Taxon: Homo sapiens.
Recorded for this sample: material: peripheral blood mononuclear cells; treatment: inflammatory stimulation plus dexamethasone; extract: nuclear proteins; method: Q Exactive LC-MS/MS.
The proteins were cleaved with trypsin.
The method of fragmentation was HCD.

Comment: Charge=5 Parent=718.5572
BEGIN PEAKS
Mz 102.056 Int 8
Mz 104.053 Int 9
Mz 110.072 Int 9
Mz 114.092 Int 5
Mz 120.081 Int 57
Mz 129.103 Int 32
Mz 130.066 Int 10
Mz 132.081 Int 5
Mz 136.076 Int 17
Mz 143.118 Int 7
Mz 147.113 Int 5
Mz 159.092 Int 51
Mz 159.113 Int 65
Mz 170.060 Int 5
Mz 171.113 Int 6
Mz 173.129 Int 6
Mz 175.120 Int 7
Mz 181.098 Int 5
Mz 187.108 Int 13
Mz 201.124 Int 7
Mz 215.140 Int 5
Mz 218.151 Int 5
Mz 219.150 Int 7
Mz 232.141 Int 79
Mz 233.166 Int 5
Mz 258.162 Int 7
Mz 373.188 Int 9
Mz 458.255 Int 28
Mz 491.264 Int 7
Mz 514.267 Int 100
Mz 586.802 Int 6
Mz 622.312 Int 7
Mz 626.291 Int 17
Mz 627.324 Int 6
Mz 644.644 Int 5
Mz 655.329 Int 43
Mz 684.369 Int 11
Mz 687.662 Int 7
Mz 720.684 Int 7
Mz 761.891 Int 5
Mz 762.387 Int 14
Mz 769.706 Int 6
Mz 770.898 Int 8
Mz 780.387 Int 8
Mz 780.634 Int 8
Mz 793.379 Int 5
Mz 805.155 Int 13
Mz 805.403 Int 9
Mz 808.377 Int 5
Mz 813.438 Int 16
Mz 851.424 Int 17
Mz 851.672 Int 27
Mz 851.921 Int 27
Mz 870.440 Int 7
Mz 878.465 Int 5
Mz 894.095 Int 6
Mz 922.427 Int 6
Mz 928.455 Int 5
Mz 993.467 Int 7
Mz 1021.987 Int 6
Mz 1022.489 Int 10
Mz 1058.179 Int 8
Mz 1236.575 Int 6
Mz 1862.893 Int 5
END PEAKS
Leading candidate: SVWVARNPPGFAFVEFEDPRDAADAVRELDGR
Confidence: 90%
Calculated mass: 3587.7546 Da
Precursor error: -1.4 ppm
Explained intensity: 59%
From protein: Serine/arginine-rich splicing factor 3 (SRSF3, P84103)
Location: 38-69
Residues the ladder does not order: S1-V2, V4-N7, P8-F11, F16-D18, P19-D21, A22-D24, A25-D30
Peak identities: 102.056 imm. E; 120.081 imm. F; 143.118 int(VA-CO); 159.092 imm. W; 159.113 a2; 171.113 int(VA); 175.120 y1; 187.108 b2; 232.141 y2; 373.188 b3; 458.255 y8^2+; 514.267 y14^3+; 586.802 y11^2+; 626.291 int(PRDAAD); 644.644 y17^3+; 687.662 y18^3+; 720.684 y19^3+; 761.891 y14-H2O^2+; 762.387 y14-NH3^2+; 769.706 y20^3+; 770.898 y14^2+; 793.379 y21^3+; 813.438 b7; 1021.987 y18-H2O^2+; 1022.489 y18-H2O^2+ 13C